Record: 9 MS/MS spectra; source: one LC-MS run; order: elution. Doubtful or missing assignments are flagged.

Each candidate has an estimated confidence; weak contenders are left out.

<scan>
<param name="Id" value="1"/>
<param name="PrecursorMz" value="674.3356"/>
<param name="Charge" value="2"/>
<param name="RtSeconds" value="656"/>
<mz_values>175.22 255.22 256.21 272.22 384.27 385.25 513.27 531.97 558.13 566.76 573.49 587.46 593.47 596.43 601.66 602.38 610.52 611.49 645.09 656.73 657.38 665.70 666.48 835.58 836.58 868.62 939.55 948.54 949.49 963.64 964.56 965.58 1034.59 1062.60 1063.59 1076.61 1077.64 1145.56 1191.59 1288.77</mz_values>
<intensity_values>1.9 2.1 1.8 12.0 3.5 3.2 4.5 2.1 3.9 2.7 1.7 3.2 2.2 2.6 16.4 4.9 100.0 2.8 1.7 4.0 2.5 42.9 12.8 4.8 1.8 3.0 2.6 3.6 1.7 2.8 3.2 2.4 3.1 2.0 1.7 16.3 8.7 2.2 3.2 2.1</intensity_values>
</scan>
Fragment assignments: no ion series assigned
Putative IDs: none found

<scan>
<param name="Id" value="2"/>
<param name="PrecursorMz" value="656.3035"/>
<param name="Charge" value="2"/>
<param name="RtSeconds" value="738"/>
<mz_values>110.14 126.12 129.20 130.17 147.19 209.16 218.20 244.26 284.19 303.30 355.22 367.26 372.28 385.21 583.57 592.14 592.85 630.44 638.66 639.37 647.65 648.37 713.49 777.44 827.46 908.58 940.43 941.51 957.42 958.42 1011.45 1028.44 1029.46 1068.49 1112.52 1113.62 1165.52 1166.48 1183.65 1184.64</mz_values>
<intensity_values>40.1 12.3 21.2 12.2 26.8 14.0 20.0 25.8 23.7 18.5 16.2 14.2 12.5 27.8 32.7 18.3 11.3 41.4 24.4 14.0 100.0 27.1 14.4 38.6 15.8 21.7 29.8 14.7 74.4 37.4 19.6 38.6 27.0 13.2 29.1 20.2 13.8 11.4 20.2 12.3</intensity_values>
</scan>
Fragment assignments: 147.19 is y1, 284.19 is y2, 355.22 is y3, 827.46 is y7, 1112.52 is y10, 1183.65 is y11, 957.42 is b9, 1028.44 is b10, 1165.52 is b11, 129.20 is y1-H2O, 940.43 is b9-NH3, 1011.45 is b10-NH3, 583.57 is b11++ or y11-H2O++, 647.65 is parent-H2O++, 110.14 is immonium H, 941.51 is b9-NH3 13C, 958.42 is b9 13C, 1029.46 is b10 13C, 1113.62 is y10 13C, 1184.64 is y11 13C
Putative IDs:
  QAGEVTYADAHK with a sodium ion in place of a proton (+21.982 Da); the site is not settled: fairly high

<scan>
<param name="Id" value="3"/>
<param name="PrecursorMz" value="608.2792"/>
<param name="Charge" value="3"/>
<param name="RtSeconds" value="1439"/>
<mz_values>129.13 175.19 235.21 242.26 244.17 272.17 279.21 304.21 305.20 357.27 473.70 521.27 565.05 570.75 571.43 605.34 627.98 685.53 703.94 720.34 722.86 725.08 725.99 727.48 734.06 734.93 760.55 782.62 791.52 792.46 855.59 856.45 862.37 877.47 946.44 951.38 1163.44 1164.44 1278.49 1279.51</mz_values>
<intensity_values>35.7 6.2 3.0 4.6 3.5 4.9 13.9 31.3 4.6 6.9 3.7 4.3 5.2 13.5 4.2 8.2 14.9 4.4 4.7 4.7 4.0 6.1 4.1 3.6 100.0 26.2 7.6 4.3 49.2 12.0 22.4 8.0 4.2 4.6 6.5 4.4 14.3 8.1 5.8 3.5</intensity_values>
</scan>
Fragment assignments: no ion series assigned
Putative IDs: not identified

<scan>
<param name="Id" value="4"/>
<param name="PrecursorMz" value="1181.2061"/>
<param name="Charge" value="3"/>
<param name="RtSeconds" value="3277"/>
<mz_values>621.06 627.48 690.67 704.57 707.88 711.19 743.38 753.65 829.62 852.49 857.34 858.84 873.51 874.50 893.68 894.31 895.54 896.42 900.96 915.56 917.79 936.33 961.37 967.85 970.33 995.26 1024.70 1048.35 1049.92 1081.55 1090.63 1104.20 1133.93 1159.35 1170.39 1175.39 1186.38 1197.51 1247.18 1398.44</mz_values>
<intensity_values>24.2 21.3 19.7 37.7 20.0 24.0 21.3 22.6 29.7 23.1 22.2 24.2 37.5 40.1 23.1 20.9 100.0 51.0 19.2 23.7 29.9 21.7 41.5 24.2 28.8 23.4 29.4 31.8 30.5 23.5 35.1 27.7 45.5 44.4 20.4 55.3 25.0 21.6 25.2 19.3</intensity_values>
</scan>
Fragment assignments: 967.85 is y8, 1024.70 is y9, 894.31 is y17++, 1247.18 is y23++, 690.67 is b7-H2O, 1049.92 is b10 or b20++, 1175.39 is parent-H2O+++
Putative IDs:
  GLTEGLHGFHVHEFGDNTAGC[Carbamidomethyl]TSAGPHFNPLSR with a sodium ion in place of a proton (+21.982 Da); the site is not settled: low

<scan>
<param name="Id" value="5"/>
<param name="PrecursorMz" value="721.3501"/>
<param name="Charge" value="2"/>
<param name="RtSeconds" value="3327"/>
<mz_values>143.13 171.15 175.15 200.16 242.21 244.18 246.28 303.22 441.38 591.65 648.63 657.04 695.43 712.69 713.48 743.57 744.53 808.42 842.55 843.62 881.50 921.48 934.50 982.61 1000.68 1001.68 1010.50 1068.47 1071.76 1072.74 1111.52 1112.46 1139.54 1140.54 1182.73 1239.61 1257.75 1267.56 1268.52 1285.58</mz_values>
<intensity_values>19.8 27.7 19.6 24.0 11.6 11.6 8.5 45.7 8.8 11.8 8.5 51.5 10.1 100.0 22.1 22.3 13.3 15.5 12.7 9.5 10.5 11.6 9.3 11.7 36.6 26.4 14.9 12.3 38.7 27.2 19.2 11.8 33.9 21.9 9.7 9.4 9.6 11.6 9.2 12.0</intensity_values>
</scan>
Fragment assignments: 175.15 is y1, 303.22 is y2, 657.04 is y10++, 244.18 is b2, 881.50 is b7, 1010.50 is b8, 1139.54 is b9, 1267.56 is b10, 808.42 is y6-NH3, 921.48 is y7-NH3, 1068.47 is y8-NH3, 1111.52 is a9, 1239.61 is a10, 712.69 is parent-H2O++, 1140.54 is b9 13C, 1268.52 is b10 13C
Putative IDs:
  ENLFILEEEQR and a sodium ion in place of a proton (+21.982 Da), position not fixed by the fragments: fairly high

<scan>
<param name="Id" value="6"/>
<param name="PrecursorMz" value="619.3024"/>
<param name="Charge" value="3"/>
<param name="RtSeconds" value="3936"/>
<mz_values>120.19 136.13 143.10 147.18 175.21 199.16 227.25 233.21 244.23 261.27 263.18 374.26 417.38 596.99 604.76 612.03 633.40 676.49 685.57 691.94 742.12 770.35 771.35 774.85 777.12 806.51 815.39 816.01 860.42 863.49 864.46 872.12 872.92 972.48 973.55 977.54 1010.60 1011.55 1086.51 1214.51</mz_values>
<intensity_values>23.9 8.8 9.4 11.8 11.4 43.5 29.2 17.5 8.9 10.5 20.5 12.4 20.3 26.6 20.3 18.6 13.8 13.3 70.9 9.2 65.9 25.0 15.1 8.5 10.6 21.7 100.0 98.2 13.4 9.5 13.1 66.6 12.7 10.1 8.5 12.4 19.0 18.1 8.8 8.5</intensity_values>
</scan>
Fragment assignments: 175.21 is y1, 417.38 is y3, 633.40 is y5, 770.35 is y6, 972.48 is y8, 612.03 is y10++, 685.57 is y11++, 742.12 is y12++, 815.39 is y13++, 872.12 is y14++, 227.25 is b2, 374.26 is b3, 1086.51 is b9, 676.49 is y11-H2O++, 806.51 is y13-H2O++, 199.16 is a2, 120.19 is immonium F, 771.35 is y6 13C
Putative IDs:
  ILFIFIDSDHTDNQR with a sodium ion in place of a proton (+21.982 Da) (unlocalised): fairly high

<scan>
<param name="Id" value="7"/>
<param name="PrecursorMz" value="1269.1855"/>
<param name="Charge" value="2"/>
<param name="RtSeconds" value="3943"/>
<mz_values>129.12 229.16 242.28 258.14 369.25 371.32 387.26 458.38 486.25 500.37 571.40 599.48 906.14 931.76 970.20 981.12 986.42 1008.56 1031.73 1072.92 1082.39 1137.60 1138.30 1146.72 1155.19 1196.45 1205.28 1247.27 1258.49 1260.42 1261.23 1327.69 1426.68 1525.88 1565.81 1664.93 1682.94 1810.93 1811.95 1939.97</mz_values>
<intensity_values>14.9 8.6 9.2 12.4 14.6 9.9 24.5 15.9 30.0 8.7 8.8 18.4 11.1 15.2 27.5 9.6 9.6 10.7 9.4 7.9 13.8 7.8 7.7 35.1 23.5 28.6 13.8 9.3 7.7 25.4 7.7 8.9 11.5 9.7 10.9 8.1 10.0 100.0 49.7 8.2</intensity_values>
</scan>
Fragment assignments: no ion series assigned
Putative IDs: no reliable match

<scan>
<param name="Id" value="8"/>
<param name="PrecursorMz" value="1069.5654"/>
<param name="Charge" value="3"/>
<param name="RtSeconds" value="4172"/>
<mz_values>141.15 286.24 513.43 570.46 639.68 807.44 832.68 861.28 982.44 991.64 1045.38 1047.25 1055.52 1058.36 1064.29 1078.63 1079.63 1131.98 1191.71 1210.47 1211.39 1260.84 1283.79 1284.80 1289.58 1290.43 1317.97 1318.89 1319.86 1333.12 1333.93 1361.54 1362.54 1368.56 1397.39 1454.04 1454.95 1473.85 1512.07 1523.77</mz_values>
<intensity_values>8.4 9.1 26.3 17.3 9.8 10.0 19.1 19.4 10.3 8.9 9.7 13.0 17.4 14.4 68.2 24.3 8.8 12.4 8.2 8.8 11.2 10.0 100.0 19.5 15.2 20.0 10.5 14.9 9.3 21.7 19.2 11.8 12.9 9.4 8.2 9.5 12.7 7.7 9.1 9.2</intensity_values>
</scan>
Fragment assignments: 513.43 is y4, 639.68 is y11++, 832.68 is y14++, 1210.47 is y21++, 807.44 is y21+++, 1260.84 is y22++, 1289.58 is y23++, 1333.12 is y24++, 1368.56 is y25++, 1454.04 is y27++, 1290.43 is b24++, 982.44 is y8 or y17++
Putative IDs:
  K[Carbamidomethyl]DGNASGTTLLEALDC[Carbamidomethyl]ILPPTRPTDKPLR: very low
  KDGNASGTTLLEALDC[Carbamidomethyl]ILPPTRPTDK[Carbamidomethyl]PLR: very low

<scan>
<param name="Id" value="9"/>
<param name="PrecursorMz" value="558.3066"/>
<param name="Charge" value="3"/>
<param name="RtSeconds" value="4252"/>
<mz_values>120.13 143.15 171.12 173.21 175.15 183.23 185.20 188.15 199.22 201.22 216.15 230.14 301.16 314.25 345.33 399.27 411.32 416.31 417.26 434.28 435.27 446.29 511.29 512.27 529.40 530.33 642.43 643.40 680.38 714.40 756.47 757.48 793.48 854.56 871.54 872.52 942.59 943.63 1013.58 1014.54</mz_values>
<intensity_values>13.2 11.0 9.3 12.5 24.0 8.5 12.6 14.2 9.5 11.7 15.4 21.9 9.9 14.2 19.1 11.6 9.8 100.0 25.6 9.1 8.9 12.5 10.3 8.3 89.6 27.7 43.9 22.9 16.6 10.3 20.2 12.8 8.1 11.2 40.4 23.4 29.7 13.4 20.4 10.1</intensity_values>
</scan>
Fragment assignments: 175.15 is y1, 345.33 is y3, 173.21 is y3++, 416.31 is y4, 529.40 is y5, 642.43 is y6, 757.48 is y7, 871.54 is y8, 942.59 is y9, 1013.58 is y10, 216.15 is b2, 434.28 is b4, 399.27 is y4-NH3, 511.29 is y5-H2O, 714.40 is b7-NH3, 188.15 is a2, 417.26 is y4 13C, 530.33 is y5 13C, 643.40 is y6 13C, 872.52 is y8 13C, 943.63 is y9 13C, 1014.54 is y10 13C
Putative IDs:
  NTMSLLAANN[Deamidated]LLAGLR: low
  NTMSLLAAN[Deamidated]NLLAGLR: low

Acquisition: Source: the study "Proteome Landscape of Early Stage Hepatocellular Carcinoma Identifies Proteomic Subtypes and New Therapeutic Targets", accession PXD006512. The sample material stems from Homo sapiens. Proteomic profiling of tumor and paired non-tumor liver tissues from patients with early-stage hepatocellular carcinoma, used to define proteomic subtypes with different clinical outcomes and candidate therapeutic targets. Each sample was pre-fractionated and analysed label-free. Peptides were generated by digestion with trypsin. These are HCD spectra acquired on Orbitrap Fusion. Fragments were measured at unit resolution, so match them within 0.5 m/z.